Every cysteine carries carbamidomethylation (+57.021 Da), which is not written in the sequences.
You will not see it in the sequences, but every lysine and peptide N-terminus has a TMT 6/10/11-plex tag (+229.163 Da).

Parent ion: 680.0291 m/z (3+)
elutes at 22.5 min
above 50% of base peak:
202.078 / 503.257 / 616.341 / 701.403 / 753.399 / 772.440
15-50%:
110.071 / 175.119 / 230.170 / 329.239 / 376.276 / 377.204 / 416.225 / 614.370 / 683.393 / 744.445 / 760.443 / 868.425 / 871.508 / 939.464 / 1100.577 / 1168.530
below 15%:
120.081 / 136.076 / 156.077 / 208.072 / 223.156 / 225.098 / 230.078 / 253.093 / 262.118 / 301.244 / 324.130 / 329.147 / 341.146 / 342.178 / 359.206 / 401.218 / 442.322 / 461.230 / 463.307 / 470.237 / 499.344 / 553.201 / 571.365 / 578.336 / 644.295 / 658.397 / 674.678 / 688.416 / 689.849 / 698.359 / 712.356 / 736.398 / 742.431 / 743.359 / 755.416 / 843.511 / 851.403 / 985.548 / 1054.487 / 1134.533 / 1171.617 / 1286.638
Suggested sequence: VLGDSAVNDANHISGPSR
Confidence: 90%
Molecular formula: C82[13C]4H141N26[15N]O30
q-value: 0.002
Protein match: Beta-ketoacyl synthase (EU348_12855, A0A411DNW5)
Protein positions: 241-258
Neutral mass: 2037.065 Da
Order not shown by the fragments: P16-S17
Peaks accounted for: immonium H (110.071); y1 (175.119); ND internal (230.078); cleaved tag (230.170); a1 (301.244); VND internal (329.147); b1 (329.239); y3-NH3 (342.178); y3 (359.206); y7(2+) (377.204); y4 (416.225); b2 (442.322); y9-NH3(2+) (461.230); b3 (499.344); y5 (503.257); b4 (614.370); y6 (616.341); b5-H2O (683.393); b5 (701.403); a6 (744.445); y7 (753.399); b6 (772.440); a7 (843.511); b7 (871.508); b8 (985.548); b9 (1100.577); b10 (1171.617)

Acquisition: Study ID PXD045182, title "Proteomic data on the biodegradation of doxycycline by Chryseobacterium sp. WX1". Derived from Chryseobacterium sp. P567. The enzyme used for digestion was trypsin. The spectra come from Orbitrap Exploris 480, and fragmentation was by HCD.